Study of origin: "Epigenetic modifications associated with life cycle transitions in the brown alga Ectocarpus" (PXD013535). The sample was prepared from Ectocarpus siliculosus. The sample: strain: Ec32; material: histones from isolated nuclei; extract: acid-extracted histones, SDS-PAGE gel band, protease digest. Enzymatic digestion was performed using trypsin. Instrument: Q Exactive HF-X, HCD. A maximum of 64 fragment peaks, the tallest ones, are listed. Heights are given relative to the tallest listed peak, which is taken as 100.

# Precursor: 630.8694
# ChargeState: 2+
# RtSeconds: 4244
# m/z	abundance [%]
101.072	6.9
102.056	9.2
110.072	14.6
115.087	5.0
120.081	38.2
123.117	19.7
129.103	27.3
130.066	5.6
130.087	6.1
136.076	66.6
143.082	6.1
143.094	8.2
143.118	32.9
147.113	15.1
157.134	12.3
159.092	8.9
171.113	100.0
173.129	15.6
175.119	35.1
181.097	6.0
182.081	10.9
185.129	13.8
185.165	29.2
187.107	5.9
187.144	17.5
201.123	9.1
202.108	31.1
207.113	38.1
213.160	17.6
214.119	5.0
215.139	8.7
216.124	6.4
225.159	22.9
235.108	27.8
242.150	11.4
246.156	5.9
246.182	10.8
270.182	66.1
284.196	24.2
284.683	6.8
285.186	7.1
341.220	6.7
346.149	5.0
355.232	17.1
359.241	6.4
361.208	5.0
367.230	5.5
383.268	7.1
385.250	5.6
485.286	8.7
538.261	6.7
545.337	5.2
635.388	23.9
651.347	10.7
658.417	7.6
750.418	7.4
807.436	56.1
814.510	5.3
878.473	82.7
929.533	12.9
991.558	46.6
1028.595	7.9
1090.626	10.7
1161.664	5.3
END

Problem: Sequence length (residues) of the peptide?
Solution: Peptide length = 12 residues.

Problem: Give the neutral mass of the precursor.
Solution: M = (m/z − 1.00728) × 2 = 1259.724 Da.

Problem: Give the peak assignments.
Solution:
175.119 → y1
246.156 → y2
359.241 → y3
635.388 → y5
750.418 → y6
807.436 → y7
878.473 → y8
991.558 → y9
1090.626 → y10
1161.664 → y11
171.113 → b2
270.182 → b3
383.268 → b4
143.118 → a2
157.134 → internal-LA-CO
185.129 → internal-LA
185.165 → internal-VL-CO
213.160 → internal-VL
242.150 → internal-LAG
284.196 → internal-AVL
341.220 → internal-VLAG
355.232 → internal-AVLA
136.076 → immonium Y

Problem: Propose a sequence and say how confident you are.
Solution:
  VAVLAGDYLLAR, 0.99
Apparently also in the isolation window: AYVDGVLALDVK, 2+, precursor 631.85. Ions: y1 147.113, b2 235.108, y2 246.182, y3 361.208, y6 658.417, y9 929.533, y10 1028.595